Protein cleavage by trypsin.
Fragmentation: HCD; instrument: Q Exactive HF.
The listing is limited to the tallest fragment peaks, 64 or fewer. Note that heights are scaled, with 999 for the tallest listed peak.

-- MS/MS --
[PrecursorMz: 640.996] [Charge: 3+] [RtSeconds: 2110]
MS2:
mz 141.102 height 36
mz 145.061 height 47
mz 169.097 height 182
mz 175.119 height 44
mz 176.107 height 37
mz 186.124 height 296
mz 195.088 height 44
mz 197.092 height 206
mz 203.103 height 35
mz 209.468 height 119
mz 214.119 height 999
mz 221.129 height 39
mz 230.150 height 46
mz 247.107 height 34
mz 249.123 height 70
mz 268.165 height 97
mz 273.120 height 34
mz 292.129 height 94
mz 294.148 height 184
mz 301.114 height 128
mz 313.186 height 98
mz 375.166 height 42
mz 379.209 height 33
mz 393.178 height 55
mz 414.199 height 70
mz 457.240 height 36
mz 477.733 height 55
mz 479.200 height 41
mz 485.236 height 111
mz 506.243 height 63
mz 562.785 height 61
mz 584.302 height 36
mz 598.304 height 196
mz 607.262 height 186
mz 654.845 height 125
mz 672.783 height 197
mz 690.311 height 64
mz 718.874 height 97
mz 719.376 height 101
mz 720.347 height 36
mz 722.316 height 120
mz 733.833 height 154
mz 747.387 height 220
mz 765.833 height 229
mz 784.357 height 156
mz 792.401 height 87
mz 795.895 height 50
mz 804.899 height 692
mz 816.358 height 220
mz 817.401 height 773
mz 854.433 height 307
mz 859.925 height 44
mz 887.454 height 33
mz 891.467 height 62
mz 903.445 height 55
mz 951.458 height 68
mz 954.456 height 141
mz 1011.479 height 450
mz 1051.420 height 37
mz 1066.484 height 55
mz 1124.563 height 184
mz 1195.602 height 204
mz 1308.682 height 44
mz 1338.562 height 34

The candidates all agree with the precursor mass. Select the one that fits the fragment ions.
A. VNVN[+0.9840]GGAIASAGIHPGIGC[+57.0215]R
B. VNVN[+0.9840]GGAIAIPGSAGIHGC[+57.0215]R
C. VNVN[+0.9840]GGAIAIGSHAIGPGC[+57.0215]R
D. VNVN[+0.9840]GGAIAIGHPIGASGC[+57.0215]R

Option: D; peptide: VNVN[+0.9840]GGAIAIGHPIGASGC[+57.0215]R.

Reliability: very high
Ions assigned: int(SG) = 145.061 | y1 = 175.119 | a2 = 186.124 | int(GH) = 195.088 | b2-NH3 = 197.092 | b2 = 214.119 | int(PIG) = 268.165 | int(GASG) = 273.120 | int(N[+0.9840]GGA) = 301.114 | b3 = 313.186 | int(AIGH) = 379.209 | a5 = 457.240 | y9++ = 477.733 | y4 = 479.200 | b5 = 485.236 | y10++ = 506.243 | y11++ = 562.785 | y12++ = 598.304 | y6 = 607.262 | y13++ = 654.845 | y15++ = 718.874 | y15++ M+1 = 719.376 | y7 = 720.347 | y16++ = 747.387 | y17-H2O++ = 795.895 | y17++ = 804.899 | y8 = 817.401 | y18++ = 854.433 | y9 = 954.456 | y10 = 1011.479 | y11 = 1124.563 | y12 = 1195.602 | y13 = 1308.682